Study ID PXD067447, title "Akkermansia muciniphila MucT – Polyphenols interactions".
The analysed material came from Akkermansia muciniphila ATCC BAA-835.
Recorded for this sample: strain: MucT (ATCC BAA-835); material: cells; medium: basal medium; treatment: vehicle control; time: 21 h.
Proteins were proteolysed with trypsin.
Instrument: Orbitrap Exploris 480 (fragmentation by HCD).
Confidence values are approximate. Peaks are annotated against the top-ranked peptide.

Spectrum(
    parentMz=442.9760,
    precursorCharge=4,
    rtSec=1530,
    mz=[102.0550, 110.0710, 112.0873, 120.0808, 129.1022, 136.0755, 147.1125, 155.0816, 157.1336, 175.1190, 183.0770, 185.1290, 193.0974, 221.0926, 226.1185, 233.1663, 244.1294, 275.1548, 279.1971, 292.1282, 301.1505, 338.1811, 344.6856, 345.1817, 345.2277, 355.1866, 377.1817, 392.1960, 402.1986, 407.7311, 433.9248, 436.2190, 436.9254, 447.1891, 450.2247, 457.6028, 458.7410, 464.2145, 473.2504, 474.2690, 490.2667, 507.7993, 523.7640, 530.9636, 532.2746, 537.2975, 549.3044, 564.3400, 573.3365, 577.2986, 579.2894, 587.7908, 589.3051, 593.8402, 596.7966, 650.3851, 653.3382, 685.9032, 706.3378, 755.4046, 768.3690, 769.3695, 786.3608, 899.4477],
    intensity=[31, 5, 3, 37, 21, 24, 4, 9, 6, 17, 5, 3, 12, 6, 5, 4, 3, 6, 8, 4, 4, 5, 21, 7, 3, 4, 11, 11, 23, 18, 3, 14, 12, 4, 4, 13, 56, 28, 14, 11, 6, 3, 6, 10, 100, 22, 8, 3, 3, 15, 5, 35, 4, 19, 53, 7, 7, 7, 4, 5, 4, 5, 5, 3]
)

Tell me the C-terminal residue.
Arginine, R.

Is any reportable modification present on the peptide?
No, none to report.

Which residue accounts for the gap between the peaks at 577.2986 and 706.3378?
Between the peaks lies a gap of 129.0392, matching glutamate (E), for which the residue mass is 129.0426.

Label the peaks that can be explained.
{"y_1": 175.1190, "y_2": 338.1811, "y_5²⁺": 344.6856, "y_6²⁺": 402.1986, "y_7²⁺": 458.7410, "y_8²⁺": 532.2746, "y_8³⁺": 355.1866, "y_9²⁺": 596.7966, "y_10²⁺": 653.3382, "b_2": 244.1294, "b_3": 301.1505, "b_4": 464.2145, "b_5": 577.2986, "b_6": 706.3378, "y_6-NH3": 786.3608, "y_7-NH3": 899.4477, "y_7-NH3²⁺": 450.2247, "y_8-NH3²⁺": 523.7640, "y_9-H2O²⁺": 587.7908, "b_2-H2O": 226.1185, "b_4-NH3": 447.1891, "a_4": 436.2190, "a_5": 549.3044, "internal GY-CO": 193.0974, "internal GY": 221.0926, "immonium E": 102.0550, "immonium H": 110.0710, "immonium R-NH3": 112.0873, "immonium F": 120.0808, "immonium Y": 136.0755}

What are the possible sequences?
DKGYIEFLDRGHYR
How sure: 0.98
Alternatives: none

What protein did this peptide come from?
Type II site-specific deoxyribonuclease (Amuc_1564, B2ULJ8), residues 241 to 254.